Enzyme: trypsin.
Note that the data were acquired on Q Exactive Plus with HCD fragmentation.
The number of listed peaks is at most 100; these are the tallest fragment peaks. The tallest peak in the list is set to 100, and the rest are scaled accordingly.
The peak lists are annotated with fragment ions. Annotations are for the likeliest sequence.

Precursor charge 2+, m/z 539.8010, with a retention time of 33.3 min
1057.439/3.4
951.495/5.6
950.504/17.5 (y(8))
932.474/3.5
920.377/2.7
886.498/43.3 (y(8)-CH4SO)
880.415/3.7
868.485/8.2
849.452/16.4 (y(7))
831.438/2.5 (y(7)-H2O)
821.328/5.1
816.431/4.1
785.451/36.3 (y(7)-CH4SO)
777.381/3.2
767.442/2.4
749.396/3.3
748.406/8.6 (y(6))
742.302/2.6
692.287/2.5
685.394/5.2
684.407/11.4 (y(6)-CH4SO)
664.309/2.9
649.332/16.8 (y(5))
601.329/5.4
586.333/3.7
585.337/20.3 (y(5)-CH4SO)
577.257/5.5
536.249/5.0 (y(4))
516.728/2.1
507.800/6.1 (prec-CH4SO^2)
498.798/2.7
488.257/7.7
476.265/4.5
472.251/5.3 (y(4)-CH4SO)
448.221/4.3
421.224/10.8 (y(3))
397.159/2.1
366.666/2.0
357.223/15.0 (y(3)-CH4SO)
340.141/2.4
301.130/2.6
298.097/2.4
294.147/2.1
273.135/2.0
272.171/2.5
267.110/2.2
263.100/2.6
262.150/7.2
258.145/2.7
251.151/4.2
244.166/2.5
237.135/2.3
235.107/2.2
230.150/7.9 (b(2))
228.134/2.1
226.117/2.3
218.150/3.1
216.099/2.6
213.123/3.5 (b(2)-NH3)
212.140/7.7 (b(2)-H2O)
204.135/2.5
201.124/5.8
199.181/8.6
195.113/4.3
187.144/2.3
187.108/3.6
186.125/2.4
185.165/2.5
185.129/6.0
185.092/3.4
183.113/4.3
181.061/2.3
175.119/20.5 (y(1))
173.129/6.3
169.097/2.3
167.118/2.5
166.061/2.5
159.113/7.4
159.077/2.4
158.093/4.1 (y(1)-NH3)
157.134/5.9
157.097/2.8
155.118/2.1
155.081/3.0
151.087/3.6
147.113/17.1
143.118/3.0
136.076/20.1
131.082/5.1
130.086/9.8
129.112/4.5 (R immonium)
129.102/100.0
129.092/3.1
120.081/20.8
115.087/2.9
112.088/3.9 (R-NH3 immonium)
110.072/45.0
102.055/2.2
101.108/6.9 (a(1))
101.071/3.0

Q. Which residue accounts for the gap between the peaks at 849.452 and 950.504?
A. The spacing of 101.052 matches threonine (T), whose residue mass is 101.048.

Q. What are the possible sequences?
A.
#1 KTTVLDVM[Oxidation]R (confidence 99%)

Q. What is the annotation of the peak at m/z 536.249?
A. m/z 536.249 is y(4): the last 4 residues (DVMR), charge 1+.